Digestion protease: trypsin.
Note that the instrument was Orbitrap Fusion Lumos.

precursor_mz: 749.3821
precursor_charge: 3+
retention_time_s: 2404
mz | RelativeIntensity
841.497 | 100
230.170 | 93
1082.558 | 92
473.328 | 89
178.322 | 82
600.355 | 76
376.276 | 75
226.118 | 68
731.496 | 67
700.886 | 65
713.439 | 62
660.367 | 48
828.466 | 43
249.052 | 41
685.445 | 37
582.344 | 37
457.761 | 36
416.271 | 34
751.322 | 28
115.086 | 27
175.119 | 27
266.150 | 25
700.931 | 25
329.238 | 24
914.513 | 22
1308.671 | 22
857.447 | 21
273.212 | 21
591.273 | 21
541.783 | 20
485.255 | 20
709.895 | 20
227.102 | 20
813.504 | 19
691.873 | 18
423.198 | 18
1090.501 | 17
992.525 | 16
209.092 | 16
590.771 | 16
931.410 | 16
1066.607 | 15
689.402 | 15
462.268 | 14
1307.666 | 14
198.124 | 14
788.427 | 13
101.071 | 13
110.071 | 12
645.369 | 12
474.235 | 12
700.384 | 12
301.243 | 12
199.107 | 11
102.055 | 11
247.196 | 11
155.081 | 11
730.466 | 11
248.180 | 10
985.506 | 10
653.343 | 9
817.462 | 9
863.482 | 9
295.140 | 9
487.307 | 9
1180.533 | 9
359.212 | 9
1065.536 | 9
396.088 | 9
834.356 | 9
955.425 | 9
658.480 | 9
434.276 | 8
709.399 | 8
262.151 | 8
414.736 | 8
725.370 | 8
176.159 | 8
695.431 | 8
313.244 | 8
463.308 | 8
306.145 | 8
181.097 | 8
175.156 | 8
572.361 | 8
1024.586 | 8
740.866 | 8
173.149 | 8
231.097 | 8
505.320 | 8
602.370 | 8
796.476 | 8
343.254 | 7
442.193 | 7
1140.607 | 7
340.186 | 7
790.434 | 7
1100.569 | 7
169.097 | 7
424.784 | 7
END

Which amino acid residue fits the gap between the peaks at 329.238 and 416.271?
The difference is 87.033, which corresponds to serine (S), residue mass 87.032.

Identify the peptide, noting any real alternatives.
(+229.16)-VSPSIQPQPQS(+79.97)QPTSLSR, probability 99%

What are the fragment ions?
mz,ion
101.071,immonium Q
175.119,y1
230.170,tag ion
262.151,y2
301.243,a1
329.238,b1
416.271,b2
462.268,y4
541.783,y10-H3PO4++
572.361,a4
582.344,b4-H2O
590.771,y10++
591.273,y10++ 13C
600.355,b4
660.367,y6
685.445,a5
695.431,b5-H2O
713.439,b5
788.427,y7
813.504,a6
841.497,b6
857.447,y8-H3PO4
955.425,y8
985.506,y9-H3PO4
1066.607,b8
1082.558,y10-H3PO4
1180.533,y10
1307.666,y12-H3PO4

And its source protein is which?
Tensin-1 (Tns1, E9Q0S6), residues 153 to 170.

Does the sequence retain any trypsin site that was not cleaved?
None.

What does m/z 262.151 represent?
At m/z 262.151: y2, corresponding to the last 2 residues (SR), charge 1+.